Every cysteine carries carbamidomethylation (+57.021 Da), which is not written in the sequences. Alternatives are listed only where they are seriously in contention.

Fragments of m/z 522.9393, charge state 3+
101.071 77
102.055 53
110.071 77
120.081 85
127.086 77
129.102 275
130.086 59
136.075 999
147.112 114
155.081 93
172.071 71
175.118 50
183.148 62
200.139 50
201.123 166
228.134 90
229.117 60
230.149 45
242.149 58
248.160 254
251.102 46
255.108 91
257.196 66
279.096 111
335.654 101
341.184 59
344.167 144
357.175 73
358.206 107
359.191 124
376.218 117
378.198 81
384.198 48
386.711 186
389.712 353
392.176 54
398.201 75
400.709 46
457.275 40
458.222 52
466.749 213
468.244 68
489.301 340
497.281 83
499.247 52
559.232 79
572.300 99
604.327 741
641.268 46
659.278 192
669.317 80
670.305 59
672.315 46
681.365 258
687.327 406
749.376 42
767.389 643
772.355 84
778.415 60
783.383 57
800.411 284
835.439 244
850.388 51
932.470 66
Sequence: KKAEDDLYDLQTK
Assignment confidence: 0.99
Other candidates: -
Monoisotopic mass: 1565.7937 Da | Precursor error: +1.5 ppm | Matched intensity: 67% | Bonds covered: 10 of 12 | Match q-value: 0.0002 | From protein: Major antigen-like (LOC116302485, A0A6P8ILG1) | Residues: 937-949 | Stretches of unproven order: A3-E4
Marked peaks:
y1: 147.112
y2: 248.160
y3: 376.218
y4: 489.301
y5: 604.327
y6: 767.389
y6²⁺: 384.198
b2: 257.196
b2²⁺: 129.102
b4: 457.275
b5: 572.300
b6: 687.327
b6²⁺: 344.167
b7: 800.411
b7²⁺: 400.709
y1-NH3: 130.086
y2-H2O: 230.149
y3-H2O: 358.206
y3-NH3: 359.191
y6-H2O: 749.376
b6-H2O: 669.317
b6-NH3: 670.305
b6-NH3²⁺: 335.654
b7-NH3: 783.383
internal KA: 200.139
internal DL-CO: 201.123
internal DL: 229.117
internal LQ: 242.149
internal YD-CO: 251.102
internal YD: 279.096
internal DLQ: 357.175
internal DLY: 392.176
internal DLQT: 458.222
Imm-Q: 101.071
Imm-E: 102.055
Imm-Y: 136.075

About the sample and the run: Species sampled: Actinia fragacea. Protein digestion was performed with trypsin. What were the spectra measured on? Q Exactive HF.